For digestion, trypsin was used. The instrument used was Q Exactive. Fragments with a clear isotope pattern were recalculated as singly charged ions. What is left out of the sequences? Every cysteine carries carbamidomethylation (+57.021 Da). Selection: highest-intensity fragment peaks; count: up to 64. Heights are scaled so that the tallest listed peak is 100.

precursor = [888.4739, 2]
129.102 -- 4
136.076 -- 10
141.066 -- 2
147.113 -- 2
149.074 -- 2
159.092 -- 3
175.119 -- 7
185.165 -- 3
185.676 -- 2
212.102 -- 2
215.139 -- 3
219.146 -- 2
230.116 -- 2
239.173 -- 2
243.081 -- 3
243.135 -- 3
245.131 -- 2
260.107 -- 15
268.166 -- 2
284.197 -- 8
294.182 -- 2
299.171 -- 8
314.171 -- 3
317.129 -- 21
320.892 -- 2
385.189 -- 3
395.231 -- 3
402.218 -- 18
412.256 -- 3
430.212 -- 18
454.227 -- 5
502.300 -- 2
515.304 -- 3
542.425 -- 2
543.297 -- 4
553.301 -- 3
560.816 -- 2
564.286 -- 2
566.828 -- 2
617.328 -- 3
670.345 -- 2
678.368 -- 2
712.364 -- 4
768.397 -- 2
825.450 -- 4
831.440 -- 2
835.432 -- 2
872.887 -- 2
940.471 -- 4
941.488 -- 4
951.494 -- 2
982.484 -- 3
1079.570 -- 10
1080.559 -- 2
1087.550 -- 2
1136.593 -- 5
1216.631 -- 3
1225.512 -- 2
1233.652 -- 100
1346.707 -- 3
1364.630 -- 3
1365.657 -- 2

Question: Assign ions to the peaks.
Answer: 147.11 y1 +K | 294.18 y2 +F | 1079.57 y9 | 1136.59 y10 +G | 1233.65 y11 +P | 617.33 y11^2+ | 260.11 b2 +MQ | 317.13 b3 +G | 430.21 b4 +L | 543.30 b5 +I | 129.10 y1-18 | 1216.63 y11-17 | 243.08 b2-17 | 402.22 a4 | 515.30 a5 | 268.17 IPG internal | 284.20 GLI internal | 299.17 QGL internal | 412.26 QGLI internal | 136.08 Y immonium

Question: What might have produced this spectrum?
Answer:
#1 MQGLIPGPPSYLLDFK (confident, 99%)

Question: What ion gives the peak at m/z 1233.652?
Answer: At m/z 1233.652 the ion is y11, which denotes the last 11 residues (PGPPSYLLDFK), charge 1+.

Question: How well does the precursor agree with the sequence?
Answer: The deviation from the calculated m/z of 888.4737 is +0.3 ppm.

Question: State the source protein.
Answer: Uncharacterized protein (NEMVEDRAFT_v1g205929, A7S2U5), residues 82 to 97.